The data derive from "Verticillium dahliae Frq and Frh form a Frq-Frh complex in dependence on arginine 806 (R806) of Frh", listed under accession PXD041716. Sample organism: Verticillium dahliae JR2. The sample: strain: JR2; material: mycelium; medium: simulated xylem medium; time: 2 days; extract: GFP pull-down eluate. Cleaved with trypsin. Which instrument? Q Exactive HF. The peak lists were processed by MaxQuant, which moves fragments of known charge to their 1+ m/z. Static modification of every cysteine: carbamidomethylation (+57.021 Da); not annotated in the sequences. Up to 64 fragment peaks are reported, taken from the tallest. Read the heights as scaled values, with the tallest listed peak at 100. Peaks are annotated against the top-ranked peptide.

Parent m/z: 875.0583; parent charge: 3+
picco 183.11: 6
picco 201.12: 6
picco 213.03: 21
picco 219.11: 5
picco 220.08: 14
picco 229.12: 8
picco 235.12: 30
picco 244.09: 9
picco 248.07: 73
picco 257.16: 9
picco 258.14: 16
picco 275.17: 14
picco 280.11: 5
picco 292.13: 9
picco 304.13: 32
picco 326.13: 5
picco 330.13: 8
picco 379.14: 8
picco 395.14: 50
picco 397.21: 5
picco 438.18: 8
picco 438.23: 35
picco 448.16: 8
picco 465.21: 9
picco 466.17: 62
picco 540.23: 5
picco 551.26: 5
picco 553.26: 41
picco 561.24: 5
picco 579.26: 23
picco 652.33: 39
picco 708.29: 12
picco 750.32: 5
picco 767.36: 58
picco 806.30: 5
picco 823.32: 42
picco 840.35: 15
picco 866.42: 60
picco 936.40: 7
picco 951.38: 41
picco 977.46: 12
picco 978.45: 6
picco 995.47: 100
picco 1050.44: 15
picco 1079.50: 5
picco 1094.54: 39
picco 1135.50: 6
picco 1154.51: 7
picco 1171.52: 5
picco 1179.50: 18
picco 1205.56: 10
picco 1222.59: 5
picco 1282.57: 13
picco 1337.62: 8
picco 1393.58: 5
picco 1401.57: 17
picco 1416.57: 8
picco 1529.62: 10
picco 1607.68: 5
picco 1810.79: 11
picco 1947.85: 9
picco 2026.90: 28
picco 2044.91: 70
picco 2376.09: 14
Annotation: 275.17 (y2 +QK), 438.23 (y3 +Y), 553.26 (y4 +D), 652.33 (y5 +V), 767.36 (y6 +D), 866.42 (y7 +V), 995.47 (y8 +E), 1094.54 (y9 +V), 1222.59 (y10 +Q), 1337.62 (y11 +D), 1810.79 (y15), 1947.85 (y16 +H), 2044.91 (y17 +P), 1079.50 (y18++ +I), 2376.09 (y20 +FA), 248.07 (b2 +SC), 395.14 (b3 +F), 466.17 (b4 +A), 579.26 (b5 +I), 1401.57 (b12), 1529.62 (b13 +Q), 257.16 (y2-H2O), 258.14 (y2-NH3), 750.32 (y6-NH3), 977.46 (y8-H2O), 1205.56 (y10-NH3), 2026.90 (y17-H2O), 448.16 (b4-H2O), 561.24 (b5-H2O), 220.08 (a2), 438.18 (a4), 551.26 (a5), 201.12 (int. VE-CO), 219.11 (int. FA), 229.12 (int. VE), 235.12 (int. PH), 244.09 (int. EN), 292.13 (int. YQ), 330.13 (int. DVD), 379.14 (int. CFA), 465.21 (int. PHTE), 708.29 (int. PHTENE)
Suggested sequence: SCFAIPHTENEDQVEVDVDYQK, near certain, 99%
Modifications: only the fixed ones; Formula: C112H167N29O42S; Theoretical neutral mass: 2622.1544 Da; Precursor mass error: -0.5 ppm; Matched intensity: 78%; Species: Verticillium dahliae; Residues whose order the peaks leave open: S1-C2, T8-E11, Q21-K22